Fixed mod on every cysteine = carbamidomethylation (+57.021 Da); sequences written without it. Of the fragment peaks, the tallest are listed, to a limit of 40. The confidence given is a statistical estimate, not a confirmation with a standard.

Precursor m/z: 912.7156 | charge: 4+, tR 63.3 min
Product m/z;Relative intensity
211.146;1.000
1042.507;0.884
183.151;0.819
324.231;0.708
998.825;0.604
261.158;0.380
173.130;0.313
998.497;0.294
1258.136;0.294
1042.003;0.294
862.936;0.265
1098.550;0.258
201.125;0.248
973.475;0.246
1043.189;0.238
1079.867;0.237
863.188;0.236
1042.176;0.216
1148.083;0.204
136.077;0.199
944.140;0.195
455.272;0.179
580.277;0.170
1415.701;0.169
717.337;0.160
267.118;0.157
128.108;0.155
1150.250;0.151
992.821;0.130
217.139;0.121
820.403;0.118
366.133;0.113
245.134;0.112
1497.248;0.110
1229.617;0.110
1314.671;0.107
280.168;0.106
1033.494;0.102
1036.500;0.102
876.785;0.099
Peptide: VTPLLMYSDLGYVIHGRINVQFNNGEHGFDNK
P(correct): 99%
Modified residues: none
Molecular formula: C164H247N45O48S
Bonds covered: 15 of 31
Protein: Ectonucleotide pyrophosphatase/phosphodiesterase family member 7 (ENPP7, Q6UWV6)
Organism: Homo sapiens
Residues whose order the peaks leave open: V1-T2, P3-L4, S8-D9, G16-E26, G28-D30, N31-K32
Explained peaks:
ion	m/z
imm(Y)	136.077
a_2	173.130
internal PL-CO	183.151
b_2	201.125
internal PL	211.146
internal LM-CO	217.139
internal LM	245.134
y_2	261.158
b_3-H2O	280.168
internal PLL	324.231
internal YSD	366.133
internal PLLM	455.272
y_5	580.277
y_6	717.337
y_23+++	876.785
y_25+++	944.140
y_17++	973.475
y_26+++	998.497
y_26+++ isotope	998.825
y_18-NH3++	1033.494
y_18++	1042.003
y_27+++	1042.176
y_28+++	1079.867
y_19++	1098.550
y_20++	1148.083
y_21++	1229.617
y_22++	1258.136
y_23++	1314.671
y_25++	1415.701
y_26++	1497.248

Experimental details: Taxon: Homo sapiens. Peptides were produced with trypsin as the protease. Fragmentation was carried out by HCD.